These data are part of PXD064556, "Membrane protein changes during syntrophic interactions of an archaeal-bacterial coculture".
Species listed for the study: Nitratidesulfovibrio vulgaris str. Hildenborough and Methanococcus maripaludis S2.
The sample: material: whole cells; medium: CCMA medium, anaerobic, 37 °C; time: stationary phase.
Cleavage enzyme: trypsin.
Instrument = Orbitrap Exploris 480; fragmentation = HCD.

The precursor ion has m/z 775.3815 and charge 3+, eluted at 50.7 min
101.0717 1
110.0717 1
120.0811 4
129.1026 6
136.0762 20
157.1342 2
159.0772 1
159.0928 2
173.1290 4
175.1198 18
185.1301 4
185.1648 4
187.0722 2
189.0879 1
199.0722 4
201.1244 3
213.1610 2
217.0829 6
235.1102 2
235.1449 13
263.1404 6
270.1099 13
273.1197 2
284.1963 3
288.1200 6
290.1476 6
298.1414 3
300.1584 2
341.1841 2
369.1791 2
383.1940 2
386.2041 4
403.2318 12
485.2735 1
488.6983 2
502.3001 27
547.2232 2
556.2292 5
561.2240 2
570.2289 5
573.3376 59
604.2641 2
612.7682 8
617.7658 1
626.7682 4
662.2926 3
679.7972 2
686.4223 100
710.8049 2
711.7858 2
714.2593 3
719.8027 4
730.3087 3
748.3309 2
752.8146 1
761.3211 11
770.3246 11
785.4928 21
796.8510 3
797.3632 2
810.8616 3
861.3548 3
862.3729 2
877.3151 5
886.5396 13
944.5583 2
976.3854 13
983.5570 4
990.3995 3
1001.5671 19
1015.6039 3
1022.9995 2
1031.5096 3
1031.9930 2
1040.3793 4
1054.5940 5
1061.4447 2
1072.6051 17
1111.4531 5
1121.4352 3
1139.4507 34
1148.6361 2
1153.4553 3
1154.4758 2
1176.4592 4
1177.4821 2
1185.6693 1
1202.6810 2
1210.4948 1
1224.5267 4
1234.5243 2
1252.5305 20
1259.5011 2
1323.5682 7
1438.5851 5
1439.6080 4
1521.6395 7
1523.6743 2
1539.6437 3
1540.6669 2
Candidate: VYTNDHMDYIADTVIAVLDR
Probability: 0.99
Mods: none | Calculated mass: 2323.1154 Da | Cleavages seen: 15 of 19 | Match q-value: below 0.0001 | Species: Nitratidesulfovibrio vulgaris
Assigned peaks: immonium H = 110.07 | immonium Y = 136.08 | internal-IA-CO = 157.13 | internal-AD-CO = 159.08 | internal-TV-CO = 173.13 | y1 = 175.12 | internal-IA = 185.13 | internal-VI-CO = 185.16 | internal-AD = 187.07 | internal-DT-CO = 189.09 | internal-DT-H2O = 199.07 | internal-TV = 201.12 | internal-VI = 213.16 | internal-DT = 217.08 | a2 = 235.14 | b2 = 263.14 | internal-ADT-H2O = 270.11 | y2-NH3 = 273.12 | internal-VIA = 284.20 | internal-ADT = 288.12 | y2 = 290.15 | internal-IAD = 300.16 | y3-NH3 = 386.20 | y3 = 403.23 | y4-NH3 = 485.27 | b8++ = 488.70 | y4 = 502.30 | b9-H2O++ = 561.22 | b9++ = 570.23 | y5 = 573.34 | b10-H2O++ = 617.77 | b10++ = 626.77 | b11++ = 662.29 | y6 = 686.42 | b12-H2O++ = 710.80 | b12++ = 719.80 | b6 = 730.31 | b13-H2O++ = 761.32 | b13++ = 770.32 | y7 = 785.49 | b14-H2O++ = 810.86 | b7 = 861.35 | y8 = 886.54 | b8 = 976.39 | y9-H2O = 983.56 | y9 = 1001.57 | y18-NH3++ = 1023.00 | y18++ = 1031.51 | y10-H2O = 1054.59 | y10 = 1072.61 | a9 = 1111.45 | b9-H2O = 1121.44 | b9 = 1139.45 | b10-H2O = 1234.52 | b10 = 1252.53 | b11 = 1323.57 | b12 = 1438.59 | b13-H2O = 1521.64 | b13 = 1539.64